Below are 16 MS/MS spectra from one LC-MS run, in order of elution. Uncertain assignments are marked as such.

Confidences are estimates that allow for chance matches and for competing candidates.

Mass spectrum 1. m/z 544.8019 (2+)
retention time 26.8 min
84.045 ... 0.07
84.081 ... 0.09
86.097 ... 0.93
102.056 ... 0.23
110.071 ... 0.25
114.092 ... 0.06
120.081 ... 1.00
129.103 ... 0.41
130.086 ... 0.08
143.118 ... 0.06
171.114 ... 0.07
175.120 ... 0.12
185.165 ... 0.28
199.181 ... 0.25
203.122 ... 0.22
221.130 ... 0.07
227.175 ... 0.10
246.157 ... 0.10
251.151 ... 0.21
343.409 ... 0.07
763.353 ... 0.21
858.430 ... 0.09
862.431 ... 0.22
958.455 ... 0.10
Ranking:
  LLVAETTDAR | 90%
Modified residues: none
Monoisotopic mass: 1087.5873 Da
Intensity explained: 42%
Bond coverage: 4 of 9
Assignments: {"imm. E-H2O": 84.045, "imm. L/I": 86.097, "imm. E": 102.056, "y1+": 175.120, "a2+": 199.181, "b2+": 227.175, "y2+": 246.157, "y7+": 763.353, "y8+": 862.431}

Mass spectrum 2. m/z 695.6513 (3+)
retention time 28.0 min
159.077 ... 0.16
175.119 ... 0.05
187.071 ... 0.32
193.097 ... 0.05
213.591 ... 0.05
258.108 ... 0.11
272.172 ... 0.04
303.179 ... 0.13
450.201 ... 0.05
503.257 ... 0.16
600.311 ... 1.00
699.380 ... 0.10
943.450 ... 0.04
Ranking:
  GEAGYYDMKQNEVPGSSPR | 90%
Modified residues: none
Monoisotopic mass: 2083.9269 Da
Intensity explained: 86%
Bond coverage: 7 of 18
Assignments: {"a2+": 159.077, "y1+": 175.119, "b2+": 187.071, "b3+": 258.108, "y2+": 272.172, "y5+": 503.257, "y6+": 600.311, "y7+": 699.380}

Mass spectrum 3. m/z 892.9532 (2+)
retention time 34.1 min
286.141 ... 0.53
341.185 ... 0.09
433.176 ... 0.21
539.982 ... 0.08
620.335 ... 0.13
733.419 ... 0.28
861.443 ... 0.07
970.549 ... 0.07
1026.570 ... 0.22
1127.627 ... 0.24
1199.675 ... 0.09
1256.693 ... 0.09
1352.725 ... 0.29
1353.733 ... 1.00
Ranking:
  IDGM(+15.99)PGATGHVLSTSLGR | 90%
Modified residues: oxidation on M4
Monoisotopic mass: 1783.8887 Da
Intensity explained: 56%
Bond coverage: 6 of 17
Assignments: {"b3+": 286.141, "b4+": 433.176, "y6+": 620.335, "y7+": 733.419, "y10+": 1026.570, "y11+": 1127.627, "y14+": 1352.725}

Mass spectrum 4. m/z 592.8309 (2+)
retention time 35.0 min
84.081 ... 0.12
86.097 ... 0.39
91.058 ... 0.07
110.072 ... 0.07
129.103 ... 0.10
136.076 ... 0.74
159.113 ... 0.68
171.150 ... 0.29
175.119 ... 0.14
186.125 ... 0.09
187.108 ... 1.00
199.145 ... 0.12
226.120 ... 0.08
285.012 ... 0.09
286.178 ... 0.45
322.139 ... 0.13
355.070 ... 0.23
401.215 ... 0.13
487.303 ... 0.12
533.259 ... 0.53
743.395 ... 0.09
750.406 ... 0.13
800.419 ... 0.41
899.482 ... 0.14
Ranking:
  SVVVGPIPDSSK | 90%
Modified residues: none
Monoisotopic mass: 1183.6449 Da
Intensity explained: 68%
Bond coverage: 5 of 11
Assignments: {"imm. K-NH3": 84.081, "imm. L/I": 86.097, "y1-H2O+": 129.103, "a2+": 159.113, "int VV-CO": 171.150, "b2+": 187.108, "int VV": 199.145, "b3+": 286.178, "y5+": 533.259, "y7+": 743.395, "y8+": 800.419, "y9+": 899.482}

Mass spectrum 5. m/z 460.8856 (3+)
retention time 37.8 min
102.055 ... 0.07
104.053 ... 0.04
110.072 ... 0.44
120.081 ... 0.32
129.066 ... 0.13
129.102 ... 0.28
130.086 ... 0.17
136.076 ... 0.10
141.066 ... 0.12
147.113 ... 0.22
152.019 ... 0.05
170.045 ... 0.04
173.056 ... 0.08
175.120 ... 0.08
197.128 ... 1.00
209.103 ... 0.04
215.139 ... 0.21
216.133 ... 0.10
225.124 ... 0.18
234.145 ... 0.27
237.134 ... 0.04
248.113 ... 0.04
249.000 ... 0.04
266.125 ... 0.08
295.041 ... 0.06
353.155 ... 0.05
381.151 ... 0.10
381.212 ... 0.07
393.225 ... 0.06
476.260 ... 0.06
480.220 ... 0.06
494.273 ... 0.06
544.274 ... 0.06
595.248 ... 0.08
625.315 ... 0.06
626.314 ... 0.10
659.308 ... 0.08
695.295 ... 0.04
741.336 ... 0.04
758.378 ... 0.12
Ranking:
  ELDGAHVDYFSK | 99%
Modified residues: none
Monoisotopic mass: 1379.6357 Da
Intensity explained: 63%
Bond coverage: 7 of 11
Assignments: {"a1+": 102.055, "imm. H": 110.072, "imm. F": 120.081, "int GA": 129.066, "y1-H2O+": 129.102, "y1-NH3+": 130.086, "imm. Y": 136.076, "y1+": 147.113, "int DG": 173.056, "int AH": 209.103, "a2+": 215.139, "y2-H2O+": 216.133, "b2-H2O+": 225.124, "y2+": 234.145, "int HV": 237.134, "int GAH": 266.125, "int DGAH": 381.151, "y3+": 381.212, "y4+": 544.274, "y11++": 626.314, "y5+": 659.308, "y6-NH3+": 741.336, "y6+": 758.378}

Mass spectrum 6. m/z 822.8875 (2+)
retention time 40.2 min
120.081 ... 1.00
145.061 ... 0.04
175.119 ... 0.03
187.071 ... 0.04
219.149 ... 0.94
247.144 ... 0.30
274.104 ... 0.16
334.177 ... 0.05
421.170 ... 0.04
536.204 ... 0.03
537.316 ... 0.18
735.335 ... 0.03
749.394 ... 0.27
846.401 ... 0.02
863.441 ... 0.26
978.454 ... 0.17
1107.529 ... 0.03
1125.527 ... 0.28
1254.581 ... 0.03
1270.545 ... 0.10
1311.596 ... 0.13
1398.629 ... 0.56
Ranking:
  FVSGEFDNPDSFRK | 99%
Modified residues: none
Monoisotopic mass: 1643.7580 Da
Intensity explained: 96%
Bond coverage: 8 of 13
Assignments: {"imm. F": 120.081, "int SG": 145.061, "int GE": 187.071, "a2+": 219.149, "b2+": 247.144, "int SGE": 274.104, "b3+": 334.177, "int SGEF": 421.170, "y4+": 537.316, "y6+": 749.394, "y7-NH3+": 846.401, "y7+": 863.441, "y8+": 978.454, "y9-H2O+": 1107.529, "y9+": 1125.527, "y10+": 1254.581, "y11+": 1311.596, "y12+": 1398.629}

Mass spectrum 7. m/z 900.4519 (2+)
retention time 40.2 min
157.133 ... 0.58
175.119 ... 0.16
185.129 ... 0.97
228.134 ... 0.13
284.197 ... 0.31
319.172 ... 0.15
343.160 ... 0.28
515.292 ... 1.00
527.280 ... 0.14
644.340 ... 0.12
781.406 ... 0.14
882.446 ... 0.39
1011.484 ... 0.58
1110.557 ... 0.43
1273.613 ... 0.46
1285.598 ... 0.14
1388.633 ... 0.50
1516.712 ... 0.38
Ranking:
  AIVQDYVETHEPVGSR | 99%
Modified residues: none
Monoisotopic mass: 1798.8850 Da
Intensity explained: 100%
Bond coverage: 12 of 15
Assignments: {"a2+": 157.133, "y1+": 175.119, "b2+": 185.129, "int VQ": 228.134, "b3+": 284.197, "y3+": 319.172, "int VQD": 343.160, "y5+": 515.292, "b5+": 527.280, "y6+": 644.340, "y7+": 781.406, "y8+": 882.446, "y9+": 1011.484, "y10+": 1110.557, "y11+": 1273.613, "b11+": 1285.598, "y12+": 1388.633, "y13+": 1516.712}

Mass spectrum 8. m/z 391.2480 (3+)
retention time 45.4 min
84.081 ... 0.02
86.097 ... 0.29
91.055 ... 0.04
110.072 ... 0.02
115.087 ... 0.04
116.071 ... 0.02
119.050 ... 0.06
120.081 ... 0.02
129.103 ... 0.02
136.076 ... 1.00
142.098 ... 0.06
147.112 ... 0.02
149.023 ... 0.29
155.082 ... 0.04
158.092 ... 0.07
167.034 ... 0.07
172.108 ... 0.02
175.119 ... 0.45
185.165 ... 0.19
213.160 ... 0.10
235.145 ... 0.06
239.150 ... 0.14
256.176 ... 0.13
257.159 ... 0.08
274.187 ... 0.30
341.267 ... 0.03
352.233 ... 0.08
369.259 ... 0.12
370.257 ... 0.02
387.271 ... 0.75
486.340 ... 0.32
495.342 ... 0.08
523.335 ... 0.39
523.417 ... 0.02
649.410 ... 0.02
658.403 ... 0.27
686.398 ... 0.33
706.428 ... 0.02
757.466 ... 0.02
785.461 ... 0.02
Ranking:
  VRIPGYVLVR | 99%
Modified residues: none
Monoisotopic mass: 1170.7237 Da
Intensity explained: 86%
Bond coverage: 8 of 9
Assignments: {"imm. L/I": 86.097, "imm. Y": 136.076, "int PG": 155.082, "y1-NH3+": 158.092, "y1+": 175.119, "int VL-CO": 185.165, "int VL": 213.160, "b2-NH3+": 239.150, "b2+": 256.176, "y2-NH3+": 257.159, "y2+": 274.187, "a3+": 341.267, "b3-NH3+": 352.233, "b3+": 369.259, "y3+": 387.271, "y4+": 486.340, "a5+": 495.342, "b5+": 523.335, "a6+": 658.403, "b6+": 686.398, "y6+": 706.428, "a7+": 757.466, "b7+": 785.461}

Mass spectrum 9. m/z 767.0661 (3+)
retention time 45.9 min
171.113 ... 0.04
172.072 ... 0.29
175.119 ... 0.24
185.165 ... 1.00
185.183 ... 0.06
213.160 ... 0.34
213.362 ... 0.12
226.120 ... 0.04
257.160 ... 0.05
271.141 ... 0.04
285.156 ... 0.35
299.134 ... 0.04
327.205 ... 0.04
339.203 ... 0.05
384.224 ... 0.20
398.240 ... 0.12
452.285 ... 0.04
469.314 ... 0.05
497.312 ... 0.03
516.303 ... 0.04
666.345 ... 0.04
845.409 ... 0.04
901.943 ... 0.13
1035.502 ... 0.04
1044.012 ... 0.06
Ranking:
  LVNGILNEDTLATYHEQGRR | 90%
Modified residues: none
Monoisotopic mass: 2298.1717 Da
Intensity explained: 88%
Bond coverage: 8 of 19
Assignments: {"int GI": 171.113, "int NG": 172.072, "y1+": 175.119, "a2+": 185.165, "b2+": 213.160, "int VNG": 271.141, "int NGI": 285.156, "b3+": 327.205, "b4+": 384.224, "int NGIL": 398.240, "a5+": 469.314, "b5+": 497.312, "y4+": 516.303, "y11++": 666.345, "y14++": 845.409, "y15++": 901.943, "y18-NH3++": 1035.502, "y18++": 1044.012}

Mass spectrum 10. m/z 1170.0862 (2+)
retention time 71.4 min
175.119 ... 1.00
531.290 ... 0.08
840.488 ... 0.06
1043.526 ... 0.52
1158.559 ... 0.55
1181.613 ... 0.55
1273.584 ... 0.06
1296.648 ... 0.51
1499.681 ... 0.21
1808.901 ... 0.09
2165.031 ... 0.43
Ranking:
  TLEVGALRPEDDVFHELQDR | 90%
Modified residues: none
Monoisotopic mass: 2338.1553 Da
Intensity explained: 100%
Bond coverage: 6 of 19
Assignments: {"y1+": 175.119, "y4+": 531.290, "b8+": 840.488, "y8+": 1043.526, "y9+": 1158.559, "b11+": 1181.613, "y10+": 1273.584, "b12+": 1296.648, "y12+": 1499.681, "b16+": 1808.901, "b19+": 2165.031}

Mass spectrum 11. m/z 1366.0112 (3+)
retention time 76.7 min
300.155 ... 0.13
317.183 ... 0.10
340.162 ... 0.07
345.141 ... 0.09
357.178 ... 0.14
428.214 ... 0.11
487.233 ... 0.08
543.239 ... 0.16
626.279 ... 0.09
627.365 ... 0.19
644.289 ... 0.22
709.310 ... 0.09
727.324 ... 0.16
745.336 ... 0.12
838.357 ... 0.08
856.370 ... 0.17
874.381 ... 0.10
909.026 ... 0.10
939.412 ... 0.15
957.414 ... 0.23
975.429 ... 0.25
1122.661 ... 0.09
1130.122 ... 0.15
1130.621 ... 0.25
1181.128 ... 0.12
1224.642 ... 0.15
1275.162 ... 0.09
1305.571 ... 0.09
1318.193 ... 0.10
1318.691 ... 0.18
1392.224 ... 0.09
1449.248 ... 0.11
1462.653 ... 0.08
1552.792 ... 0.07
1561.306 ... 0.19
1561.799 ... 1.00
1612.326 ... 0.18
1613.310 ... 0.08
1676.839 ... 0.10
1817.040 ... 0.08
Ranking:
  ADIQDTTETPQNFSTSTPETDAVEAAPRPVLSVPGAAVGR | 90%
Modified residues: none
Monoisotopic mass: 4095.0033 Da
Intensity explained: 59%
Bond coverage: 12 of 39
Assignments: {"b3+": 300.155, "int PQN": 340.162, "int QDT": 345.141, "int DIQ": 357.178, "b4+": 428.214, "int PQNF": 487.233, "b5+": 543.239, "b6-H2O+": 626.279, "y7+": 627.365, "b6+": 644.289, "b7-H2O+": 727.324, "b7+": 745.336, "b8-H2O+": 856.370, "b8+": 874.381, "y19++": 909.026, "b9-H2O+": 957.414, "b9+": 975.429, "y12+": 1122.661, "y23++": 1130.122, "y23++ 13C": 1130.621, "y27++": 1318.193, "y27++ 13C": 1318.691, "y31-NH3++": 1552.792, "y31++": 1561.306, "y19+": 1817.040}

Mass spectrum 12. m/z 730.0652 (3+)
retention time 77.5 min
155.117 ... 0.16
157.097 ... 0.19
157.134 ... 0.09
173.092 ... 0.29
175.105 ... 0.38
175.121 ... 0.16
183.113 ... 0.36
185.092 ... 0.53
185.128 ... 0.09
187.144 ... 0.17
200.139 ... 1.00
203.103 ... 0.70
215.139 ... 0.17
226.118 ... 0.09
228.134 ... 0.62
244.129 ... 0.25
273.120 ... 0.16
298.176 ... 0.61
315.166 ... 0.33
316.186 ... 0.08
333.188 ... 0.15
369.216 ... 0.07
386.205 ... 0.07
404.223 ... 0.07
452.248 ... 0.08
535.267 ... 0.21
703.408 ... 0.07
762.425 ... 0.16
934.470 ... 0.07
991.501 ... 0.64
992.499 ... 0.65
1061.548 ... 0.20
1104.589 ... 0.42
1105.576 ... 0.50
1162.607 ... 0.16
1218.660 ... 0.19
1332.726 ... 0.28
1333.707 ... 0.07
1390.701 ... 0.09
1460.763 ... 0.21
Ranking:
  TTIATAAVQNLLGGDKVMAASR | 90%
Modified residues: none
Monoisotopic mass: 2187.1682 Da
Intensity explained: 57%
Bond coverage: 10 of 21
Assignments: {"a2+": 175.105, "y1+": 175.121, "b2-H2O+": 185.092, "b2+": 203.103, "int ATA-H2O": 226.118, "int LGG": 228.134, "int ATA": 244.129, "b3-H2O+": 298.176, "int ATAA": 315.166, "b3+": 316.186, "y3+": 333.188, "b4-H2O+": 369.216, "y4+": 404.223, "y5+": 535.267, "y7+": 762.425, "y9+": 934.470, "y10+": 991.501, "y10+ 13C": 992.499, "y11+": 1104.589}

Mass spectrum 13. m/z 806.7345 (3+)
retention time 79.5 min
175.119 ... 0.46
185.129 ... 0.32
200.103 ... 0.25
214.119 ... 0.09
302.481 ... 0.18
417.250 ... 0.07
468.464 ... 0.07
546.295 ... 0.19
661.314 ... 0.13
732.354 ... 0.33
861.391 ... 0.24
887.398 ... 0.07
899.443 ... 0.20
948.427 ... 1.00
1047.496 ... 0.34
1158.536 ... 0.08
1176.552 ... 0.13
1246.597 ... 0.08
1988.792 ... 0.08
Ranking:
  IATSDLGSATIAAAQVSEADELER | 90%
Modified residues: none
Monoisotopic mass: 2417.1922 Da
Intensity explained: 88%
Bond coverage: 10 of 23
Assignments: {"y1+": 175.119, "b2+": 185.129, "int AQ": 200.103, "int AAA": 214.119, "y3+": 417.250, "y4+": 546.295, "y5+": 661.314, "y6+": 732.354, "y7+": 861.391, "b10-H2O+": 899.443, "y8+": 948.427, "y9+": 1047.496, "y10-NH3+": 1158.536, "y11+": 1246.597}

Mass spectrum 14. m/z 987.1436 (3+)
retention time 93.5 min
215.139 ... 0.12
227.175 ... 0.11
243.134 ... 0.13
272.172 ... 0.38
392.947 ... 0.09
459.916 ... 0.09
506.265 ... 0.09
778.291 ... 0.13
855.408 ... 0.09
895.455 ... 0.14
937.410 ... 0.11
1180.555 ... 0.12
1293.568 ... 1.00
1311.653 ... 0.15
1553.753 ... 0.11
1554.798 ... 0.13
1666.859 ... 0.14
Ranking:
  AADRLPDDGSVTLIELPMQGGAMDEMVK | 60%
Assignments: {"int TL": 215.139, "int LI": 227.175, "int IE": 243.134, "y4+": 506.265, "y9+": 937.410, "b12-H2O+": 1180.555, "y12+": 1293.568, "b13+": 1311.653, "b16+": 1666.859}

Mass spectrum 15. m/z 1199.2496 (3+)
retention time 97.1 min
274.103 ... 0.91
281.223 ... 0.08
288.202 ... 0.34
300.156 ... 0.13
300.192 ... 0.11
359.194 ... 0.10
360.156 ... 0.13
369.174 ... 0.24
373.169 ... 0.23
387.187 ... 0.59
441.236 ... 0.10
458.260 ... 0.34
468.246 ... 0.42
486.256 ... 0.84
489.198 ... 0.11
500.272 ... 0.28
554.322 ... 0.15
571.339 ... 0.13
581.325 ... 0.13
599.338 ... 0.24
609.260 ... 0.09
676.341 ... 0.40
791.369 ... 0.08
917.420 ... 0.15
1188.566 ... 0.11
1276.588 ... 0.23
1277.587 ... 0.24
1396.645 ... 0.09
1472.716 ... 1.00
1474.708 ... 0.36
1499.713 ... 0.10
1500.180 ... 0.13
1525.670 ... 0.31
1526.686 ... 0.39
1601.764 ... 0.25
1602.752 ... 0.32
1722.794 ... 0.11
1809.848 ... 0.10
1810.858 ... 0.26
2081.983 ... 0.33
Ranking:
  VLSGELPFDESLLDGVDAHEPVGSAQAADMQELR | 90%
Modified residues: none
Monoisotopic mass: 3594.7148 Da
Intensity explained: 62%
Bond coverage: 10 of 33
Assignments: {"int SGE": 274.103, "y2+": 288.202, "int GEL": 300.156, "b3+": 300.192, "int PFD": 360.156, "y6-H2O++": 387.187, "a5+": 458.260, "b5-H2O+": 468.246, "b5+": 486.256, "int PFDE": 489.198, "b6-H2O+": 581.325, "b6+": 599.338, "y5+": 676.341, "y6+": 791.369, "y12+": 1276.588, "y12+ 13C": 1277.587, "y14+": 1472.716, "y15+": 1601.764, "y17+": 1809.848}

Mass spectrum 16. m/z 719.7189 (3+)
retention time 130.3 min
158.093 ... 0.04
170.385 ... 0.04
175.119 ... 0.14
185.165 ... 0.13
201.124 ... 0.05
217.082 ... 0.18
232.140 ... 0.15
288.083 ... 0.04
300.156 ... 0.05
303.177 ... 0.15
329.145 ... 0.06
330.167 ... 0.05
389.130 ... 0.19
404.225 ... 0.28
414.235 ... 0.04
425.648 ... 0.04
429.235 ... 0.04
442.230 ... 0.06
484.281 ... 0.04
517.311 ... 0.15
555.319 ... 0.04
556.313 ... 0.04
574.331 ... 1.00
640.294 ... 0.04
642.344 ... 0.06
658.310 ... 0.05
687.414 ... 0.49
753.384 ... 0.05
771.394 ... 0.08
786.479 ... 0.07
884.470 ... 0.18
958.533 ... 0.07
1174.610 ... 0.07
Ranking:
  AAADLLSEIVTDGDVLGLTAGR | 99%
Modified residues: none
Monoisotopic mass: 2156.1325 Da
Intensity explained: 92%
Bond coverage: 16 of 21
Assignments: {"y1-NH3+": 158.093, "y1+": 175.119, "int LS": 201.124, "int SE": 217.082, "y2+": 232.140, "int DGD": 288.083, "int ADL": 300.156, "y3+": 303.177, "b4+": 329.145, "int LSE": 330.167, "int TDGD": 389.130, "y4+": 404.225, "a5+": 414.235, "int DLLS": 429.235, "b5+": 442.230, "y5+": 517.311, "b6+": 555.319, "y6-H2O+": 556.313, "y6+": 574.331, "b7+": 642.344, "y7+": 687.414, "b8-H2O+": 753.384, "b8+": 771.394, "y8+": 786.479, "b9+": 884.470, "y10+": 958.533, "y12+": 1174.610}

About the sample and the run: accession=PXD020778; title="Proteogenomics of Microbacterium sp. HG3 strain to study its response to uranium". The biological material was derived from Microbacterium sp. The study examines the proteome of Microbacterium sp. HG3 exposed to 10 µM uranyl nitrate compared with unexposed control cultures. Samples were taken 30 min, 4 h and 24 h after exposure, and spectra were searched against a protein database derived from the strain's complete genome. The sample: strain: HG3. Proteolysis was carried out with trypsin. Acquisition instrument: Q Exactive HF.